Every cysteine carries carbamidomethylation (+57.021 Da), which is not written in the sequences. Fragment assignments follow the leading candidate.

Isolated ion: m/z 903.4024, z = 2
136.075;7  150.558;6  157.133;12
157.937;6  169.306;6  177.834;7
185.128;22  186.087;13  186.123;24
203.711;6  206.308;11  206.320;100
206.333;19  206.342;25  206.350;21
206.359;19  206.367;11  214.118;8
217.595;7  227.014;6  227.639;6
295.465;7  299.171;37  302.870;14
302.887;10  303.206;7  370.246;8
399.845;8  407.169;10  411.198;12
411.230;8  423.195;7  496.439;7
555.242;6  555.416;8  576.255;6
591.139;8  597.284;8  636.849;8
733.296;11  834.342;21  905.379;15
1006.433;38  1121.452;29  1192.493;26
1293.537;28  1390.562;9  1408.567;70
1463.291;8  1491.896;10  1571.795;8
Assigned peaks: none made
Proposed sequence: unassigned
Observed mass: 1804.790 Da

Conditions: The sample was prepared from Mus musculus. Digestion was done with trypsin. The instrument was Q Exactive, and the fragmentation method was HCD.